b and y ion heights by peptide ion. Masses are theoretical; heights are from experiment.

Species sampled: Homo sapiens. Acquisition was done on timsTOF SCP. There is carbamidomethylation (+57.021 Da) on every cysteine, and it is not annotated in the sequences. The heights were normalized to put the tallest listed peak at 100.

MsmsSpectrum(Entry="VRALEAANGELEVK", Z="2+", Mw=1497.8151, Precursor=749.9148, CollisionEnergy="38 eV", mz_array=np.array([246.181,256.177,375.224,440.298,488.308,569.341,617.350,640.378,674.372,711.415,788.415,825.458,882.479,1011.522,1124.606,1253.648]), intensity_array=np.array([100.0,58.8,37.5,70.6,42.7,68.4,63.2,34.6,65.4,83.8,51.5,64.0,7.4,41.2,53.7,25.7]), label=["y2","b2","y3","b4","y4","b5","y5","b6","y6","b7","y7","b8","b9","b10","b11","b12"])

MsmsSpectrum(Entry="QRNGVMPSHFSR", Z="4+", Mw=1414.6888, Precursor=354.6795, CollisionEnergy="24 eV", mz_array=np.array([262.151,285.167,317.159,365.685,409.219,431.205,546.278,633.310,730.363]), intensity_array=np.array([88.2,40.9,98.4,85.8,44.1,100.0,58.3,46.5,50.4]), label=["y2","b2","y5++","y6++","y3","y7++","y4","y5","y6"])

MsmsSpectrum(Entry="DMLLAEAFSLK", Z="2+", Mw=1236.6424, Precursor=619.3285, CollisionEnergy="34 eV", mz_array=np.array([247.075,347.229,360.159,473.243,494.297,565.334,694.377,765.414,878.498,991.582]), intensity_array=np.array([73.8,32.7,82.7,36.9,68.5,60.1,51.8,79.8,100.0,56.0]), label=["b2","y3","b3","b4","y4","y5","y6","y7","y8","y9"])